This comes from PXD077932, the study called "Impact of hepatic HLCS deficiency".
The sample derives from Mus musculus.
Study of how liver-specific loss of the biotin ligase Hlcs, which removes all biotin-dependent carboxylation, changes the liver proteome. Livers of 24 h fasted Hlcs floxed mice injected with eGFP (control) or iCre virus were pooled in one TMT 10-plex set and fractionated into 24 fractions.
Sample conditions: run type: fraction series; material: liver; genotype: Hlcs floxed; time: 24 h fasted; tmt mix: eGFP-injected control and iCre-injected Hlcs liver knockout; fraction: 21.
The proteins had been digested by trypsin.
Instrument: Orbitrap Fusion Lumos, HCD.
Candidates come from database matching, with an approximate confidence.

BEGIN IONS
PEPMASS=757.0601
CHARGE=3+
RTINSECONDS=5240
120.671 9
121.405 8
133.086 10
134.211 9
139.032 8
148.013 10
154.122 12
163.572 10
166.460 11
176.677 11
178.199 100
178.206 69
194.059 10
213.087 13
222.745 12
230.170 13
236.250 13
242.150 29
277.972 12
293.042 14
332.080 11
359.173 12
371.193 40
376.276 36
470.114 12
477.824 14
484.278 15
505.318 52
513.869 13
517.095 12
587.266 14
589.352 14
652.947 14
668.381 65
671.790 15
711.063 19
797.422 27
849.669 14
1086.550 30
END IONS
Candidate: IQEITEQLDITTSEYEK[TMT6plex]
P(correct): 0.99
Other candidates: none
Formula: C96[13C]4H162N21[15N]O37; Calculated mass: 2268.1576 Da; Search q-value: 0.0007; Protein: 60 kDa heat shock protein, mitochondrial (Hspd1, P63038); Precursor neutral mass: 2268.158 Da; Stretches of unproven order: I1-Q2, T5-I10, T11-S13
Peaks accounted for: {"tag ion": 230.17, "b2": 242.15, "b3": 371.19, "y1": 376.28, "b4": 484.28, "y2": 505.32, "y3": 668.38, "y4": 797.42, "y7": 1086.55}